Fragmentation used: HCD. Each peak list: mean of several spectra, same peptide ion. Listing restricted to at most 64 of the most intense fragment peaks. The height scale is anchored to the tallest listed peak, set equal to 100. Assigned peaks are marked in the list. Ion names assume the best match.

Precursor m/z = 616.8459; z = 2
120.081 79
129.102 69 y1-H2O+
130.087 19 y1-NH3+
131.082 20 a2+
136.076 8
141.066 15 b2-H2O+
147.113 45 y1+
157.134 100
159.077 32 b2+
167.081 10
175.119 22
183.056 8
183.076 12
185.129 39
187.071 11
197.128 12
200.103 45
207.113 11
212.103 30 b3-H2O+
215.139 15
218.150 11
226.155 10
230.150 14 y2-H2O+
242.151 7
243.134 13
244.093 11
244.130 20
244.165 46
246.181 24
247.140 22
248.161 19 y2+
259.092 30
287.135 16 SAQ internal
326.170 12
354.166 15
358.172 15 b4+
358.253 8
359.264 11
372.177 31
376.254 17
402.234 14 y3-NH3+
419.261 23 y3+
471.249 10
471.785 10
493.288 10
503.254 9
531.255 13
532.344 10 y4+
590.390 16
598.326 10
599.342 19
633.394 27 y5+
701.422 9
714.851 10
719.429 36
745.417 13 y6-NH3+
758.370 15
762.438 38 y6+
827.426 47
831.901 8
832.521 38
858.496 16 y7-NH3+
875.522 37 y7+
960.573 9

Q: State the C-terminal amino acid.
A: The residue is lysine (K).

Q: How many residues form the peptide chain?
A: 11 amino acid residues.

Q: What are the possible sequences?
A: ASAQLETIK(+43.01)TK (99%)

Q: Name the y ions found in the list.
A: y1, y2, y3, y4, y5, y6 and y7.

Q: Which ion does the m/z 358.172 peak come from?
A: Peak at m/z 358.172, assigned b4+: the first 4 residues (ASAQ), charge 1+.